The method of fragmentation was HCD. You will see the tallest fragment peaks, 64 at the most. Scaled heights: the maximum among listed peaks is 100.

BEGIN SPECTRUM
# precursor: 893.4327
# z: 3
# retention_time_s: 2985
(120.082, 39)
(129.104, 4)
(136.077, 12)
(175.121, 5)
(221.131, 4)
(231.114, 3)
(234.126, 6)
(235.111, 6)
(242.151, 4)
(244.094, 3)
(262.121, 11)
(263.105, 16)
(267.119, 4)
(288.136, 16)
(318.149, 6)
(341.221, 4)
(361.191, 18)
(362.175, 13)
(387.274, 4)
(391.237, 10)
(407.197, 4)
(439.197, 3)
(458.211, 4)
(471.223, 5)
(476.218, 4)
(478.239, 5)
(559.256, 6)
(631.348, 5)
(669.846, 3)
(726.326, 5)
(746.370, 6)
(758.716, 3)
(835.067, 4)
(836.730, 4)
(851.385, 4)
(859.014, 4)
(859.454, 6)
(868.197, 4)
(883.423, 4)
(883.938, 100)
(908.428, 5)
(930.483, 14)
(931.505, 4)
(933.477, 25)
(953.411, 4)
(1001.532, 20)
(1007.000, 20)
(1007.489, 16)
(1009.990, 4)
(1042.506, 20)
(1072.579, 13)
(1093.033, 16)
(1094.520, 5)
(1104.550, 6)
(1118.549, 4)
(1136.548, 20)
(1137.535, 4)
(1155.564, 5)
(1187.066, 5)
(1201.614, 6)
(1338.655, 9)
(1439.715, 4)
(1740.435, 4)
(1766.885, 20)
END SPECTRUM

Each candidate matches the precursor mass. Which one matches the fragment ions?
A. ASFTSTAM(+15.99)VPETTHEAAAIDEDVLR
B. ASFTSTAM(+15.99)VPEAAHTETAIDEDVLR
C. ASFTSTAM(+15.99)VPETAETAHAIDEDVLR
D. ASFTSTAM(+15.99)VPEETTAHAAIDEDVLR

A, namely ASFTSTAM(+15.99)VPETTHEAAAIDEDVLR. Matched b and y ions by option: 21 for A, 15 for B, 16 for C and 16 for D.

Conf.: 0.99
Assigned peaks: y16++ at 883.938, F immonium at 120.082, y17++ at 933.477, y18++ at 1007.000, y9 at 1001.532, y16 at 1766.885, y21++ at 1136.548, y19++ at 1042.506, b3-H2O at 288.136, y20++ at 1093.033, y8 at 930.483, y10 at 1072.579, y12 at 1338.655, y21-CH4SO++ at 1104.550, y11 at 1201.614, y7 at 859.454, int SF at 235.111, y6 at 746.370, int AM(+15.99)V at 318.149, y1 at 175.121, y5 at 631.348, y22++ at 1187.066, b5-H2O at 476.218, y3 at 387.274, y13 at 1439.715, b4 at 407.197, y12++ at 669.846, int THEA at 439.197